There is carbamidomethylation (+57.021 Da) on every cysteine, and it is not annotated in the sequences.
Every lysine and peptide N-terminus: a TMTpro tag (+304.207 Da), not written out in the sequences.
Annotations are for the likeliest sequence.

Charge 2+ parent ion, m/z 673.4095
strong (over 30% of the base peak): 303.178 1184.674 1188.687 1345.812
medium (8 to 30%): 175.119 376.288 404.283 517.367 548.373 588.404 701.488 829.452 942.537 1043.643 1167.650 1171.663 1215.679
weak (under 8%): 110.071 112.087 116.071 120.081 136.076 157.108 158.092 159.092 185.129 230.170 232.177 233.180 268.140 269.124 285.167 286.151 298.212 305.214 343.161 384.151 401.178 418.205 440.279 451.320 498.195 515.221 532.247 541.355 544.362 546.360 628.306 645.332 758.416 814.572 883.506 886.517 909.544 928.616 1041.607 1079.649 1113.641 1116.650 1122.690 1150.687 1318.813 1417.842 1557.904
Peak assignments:
175.119  y1+
303.178  y2+
418.205  y3+
532.247  y4+
645.332  y5+
758.416  y6+
829.452  y7+
942.537  y8+
404.283  b1+
517.367  b2+
588.404  b3+
701.488  b4+
814.572  b5+
928.616  b6+
1043.643  b7+
157.108  y1-H2O+
158.092  y1-NH3+
285.167  y2-H2O+
286.151  y2-NH3+
401.178  y3-NH3+
515.221  y4-NH3+
628.306  y5-NH3+
376.288  a1+
1345.812  precursor+
298.212  internal-IAL
343.161  internal-IND
112.087  imm(R-NH3)
305.214  intact tag
Likeliest peptide: VIALINDQR (prob. 0.99)
Elemental formula: C53[13C]7H105N15[15N]2O17 | Calculated monoisotopic mass: 1344.8050 Da | Precursor mass error: -0.4 ppm | Bonds covered: 8 of 8 | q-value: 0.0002 | Protein: Amyloid beta precursor like protein 1 (Aplp1, A6J9X4) | Protein positions: 384-392

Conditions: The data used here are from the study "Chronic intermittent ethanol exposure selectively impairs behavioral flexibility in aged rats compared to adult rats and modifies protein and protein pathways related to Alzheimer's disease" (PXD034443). Species of origin: Rattus norvegicus. Sample details: material: hippocampus; time: aged (70 weeks old at start); tmt mix: ethanol gavage and water gavage rats; fraction: 12. Enzymatic digestion was performed using trypsin. Acquired on Q Exactive HF.